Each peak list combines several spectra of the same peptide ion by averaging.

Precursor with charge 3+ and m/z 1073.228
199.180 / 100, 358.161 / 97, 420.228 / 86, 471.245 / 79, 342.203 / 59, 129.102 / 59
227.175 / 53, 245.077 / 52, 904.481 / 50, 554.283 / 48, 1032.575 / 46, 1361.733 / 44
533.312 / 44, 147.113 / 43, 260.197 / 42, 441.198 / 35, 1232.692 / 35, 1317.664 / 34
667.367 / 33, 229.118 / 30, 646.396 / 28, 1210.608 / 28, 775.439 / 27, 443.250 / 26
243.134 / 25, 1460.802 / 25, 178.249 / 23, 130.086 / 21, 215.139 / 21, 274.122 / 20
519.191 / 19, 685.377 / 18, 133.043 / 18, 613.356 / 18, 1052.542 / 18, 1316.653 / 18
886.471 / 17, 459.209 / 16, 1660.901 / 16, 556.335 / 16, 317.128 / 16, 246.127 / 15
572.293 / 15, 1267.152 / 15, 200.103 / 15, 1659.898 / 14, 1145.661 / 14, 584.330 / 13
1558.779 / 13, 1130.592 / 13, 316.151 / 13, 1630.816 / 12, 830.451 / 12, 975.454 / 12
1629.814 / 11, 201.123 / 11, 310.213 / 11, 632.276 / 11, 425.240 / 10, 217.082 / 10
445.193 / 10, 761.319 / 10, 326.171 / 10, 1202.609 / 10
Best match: ILDELTLC[Carbamidomethyl]RSDLEAQVESLKEELLC[Carbamidomethyl]LK (prob. 99%)
Modified residues: carbamidomethylation on C8 and carbamidomethylation on C25
Bond coverage: 23 of 26
Source protein: Keratin, type I cuticular Ha3-I (KRT33A, O76009)
Species: Homo sapiens
Residues the ladder does not order: S10-D11, L12-E13
What each peak is: 147.113 y(1) | 260.197 y(2) | 420.228 y(3) | 533.312 y(4) | 646.396 y(5) | 775.439 y(6) | 904.481 y(7) | 1032.575 y(8) | 1145.661 y(9) | 1232.692 y(10) | 1361.733 y(11) | 1460.802 y(12) | 1659.898 y(14) | 830.451 y(14)²⁺ | 1052.542 y(18)²⁺ | 1130.592 y(19)²⁺ | 1210.608 y(20)²⁺ | 1267.152 y(21)²⁺ | 227.175 b(2) | 342.203 b(3) | 471.245 b(4) | 584.330 b(5) | 685.377 b(6) | 1316.653 b(11) | 1558.779 b(13) | 1629.814 b(14) | 129.102 y(1)-H2O | 130.086 y(1)-NH3 | 886.471 y(7)-H2O | 667.367 b(6)-H2O | 199.180 a(2) | 443.250 a(4) | 556.335 a(5) | 200.103 internal AQ | 201.123 internal SL | 215.139 internal LT | 217.082 internal ES | 229.118 internal LD | 243.134 internal EL | 245.077 internal DE | 246.127 internal LC[Carbamidomethyl]-CO | 274.122 internal LC[Carbamidomethyl] | 316.151 internal SDL | 358.161 internal LDE | 445.193 internal SDLE | 459.209 internal DELT | 519.191 internal C[Carbamidomethyl]RSD | 133.043 C(cam) immonium | 1630.816 b(14) isotope | 1660.901 y(14) isotope

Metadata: The sample analysed here came from Homo sapiens. MS2 fragmentation method: HCD.